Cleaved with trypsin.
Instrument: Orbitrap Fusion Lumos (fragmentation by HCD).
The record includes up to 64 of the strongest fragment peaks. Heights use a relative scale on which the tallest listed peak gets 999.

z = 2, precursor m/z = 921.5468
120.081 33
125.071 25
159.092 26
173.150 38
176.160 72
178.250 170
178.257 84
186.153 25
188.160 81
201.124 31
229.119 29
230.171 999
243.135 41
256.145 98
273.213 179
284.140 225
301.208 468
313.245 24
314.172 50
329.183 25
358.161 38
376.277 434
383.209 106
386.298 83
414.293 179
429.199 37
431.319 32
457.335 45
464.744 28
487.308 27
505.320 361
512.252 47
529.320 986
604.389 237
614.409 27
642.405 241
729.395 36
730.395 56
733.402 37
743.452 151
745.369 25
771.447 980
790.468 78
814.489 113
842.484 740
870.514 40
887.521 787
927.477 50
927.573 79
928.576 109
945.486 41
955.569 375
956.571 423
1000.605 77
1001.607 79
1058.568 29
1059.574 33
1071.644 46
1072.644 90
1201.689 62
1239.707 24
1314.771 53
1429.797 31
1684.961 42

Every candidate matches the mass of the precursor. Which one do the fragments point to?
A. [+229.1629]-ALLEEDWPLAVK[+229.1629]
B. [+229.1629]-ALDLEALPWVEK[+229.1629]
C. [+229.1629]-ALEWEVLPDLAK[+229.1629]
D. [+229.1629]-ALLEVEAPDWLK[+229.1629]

The answer is B.

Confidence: secure
Peak identities: 159.092 [Imm-W] | 201.124 [int. LD-CO] | 229.119 [int. LD] | 230.171 [intact tag] | 243.135 [int. LE] | 256.145 [int. PW-CO] | 273.213 [a1] | 284.140 [int. PW] | 301.208 [b1] | 314.172 [int. LEA] | 358.161 [int. DLE] | 376.277 [y1] | 383.209 [int. PWV] | 386.298 [a2] | 414.293 [b2] | 429.199 [int. DLEA] | 487.308 [y2-H2O] | 505.320 [y2] | 512.252 [int. PWVE] | 529.320 [b3] | 604.389 [y3] | 614.409 [a4] | 642.405 [b4] | 743.452 [a5] | 771.447 [b5] | 790.468 [y4] | 814.489 [a6] | 842.484 [b6] | 887.521 [y5] | 927.573 [a7] | 955.569 [b7] | 956.571 [b7 iso1] | 1000.605 [y6] | 1001.607 [y6 iso1] | 1071.644 [y7]